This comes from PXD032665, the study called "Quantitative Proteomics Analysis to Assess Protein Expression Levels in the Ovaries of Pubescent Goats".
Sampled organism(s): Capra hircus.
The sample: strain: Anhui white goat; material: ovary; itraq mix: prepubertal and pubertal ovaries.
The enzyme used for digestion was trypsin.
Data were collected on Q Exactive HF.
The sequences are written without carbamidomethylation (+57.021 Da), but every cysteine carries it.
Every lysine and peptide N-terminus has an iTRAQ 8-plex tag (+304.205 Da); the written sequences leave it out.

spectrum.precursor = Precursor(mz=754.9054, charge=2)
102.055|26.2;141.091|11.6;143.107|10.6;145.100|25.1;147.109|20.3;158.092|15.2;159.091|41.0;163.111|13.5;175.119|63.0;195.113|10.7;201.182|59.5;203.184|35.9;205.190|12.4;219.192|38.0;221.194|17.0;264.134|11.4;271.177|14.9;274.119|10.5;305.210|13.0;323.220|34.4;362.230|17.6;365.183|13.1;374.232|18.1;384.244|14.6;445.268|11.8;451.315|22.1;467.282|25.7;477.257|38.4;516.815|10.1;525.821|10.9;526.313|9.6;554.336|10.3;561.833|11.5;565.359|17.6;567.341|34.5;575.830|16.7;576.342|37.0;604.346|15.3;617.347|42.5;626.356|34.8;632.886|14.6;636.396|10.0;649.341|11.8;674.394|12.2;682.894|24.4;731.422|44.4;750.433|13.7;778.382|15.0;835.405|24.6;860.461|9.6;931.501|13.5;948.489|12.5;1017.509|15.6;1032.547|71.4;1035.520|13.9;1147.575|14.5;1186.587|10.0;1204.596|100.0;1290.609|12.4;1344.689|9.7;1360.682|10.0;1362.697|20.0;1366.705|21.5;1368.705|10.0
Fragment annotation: imm(E) 102.055, y1-NH3 158.092, imm(W) 159.091, y1 175.119, y2-NH3 271.177, cleaved tag 305.210, b1 362.230, b2 477.257, b4 649.341, y5 674.394, y6 731.422, b5 778.382, b6 835.405, y7 860.461, y8 931.501, b7 948.489, b8-H2O 1017.509, y9 1032.547, b8 1035.520, y10 1147.575
Best candidate: GDTAEGLSWLR (prob. 99%)
Mods: only the fixed ones
Calculated mass: 1507.7938 Da
Explained intensity: 35%
Bond coverage: 9 of 10
Source protein: Putative hydroxypyruvate isomerase (HYI, A0A452E5Q7)
Species: Capra hircus
Neutral mass: 1507.796 Da
Order taken from the database: W9-L10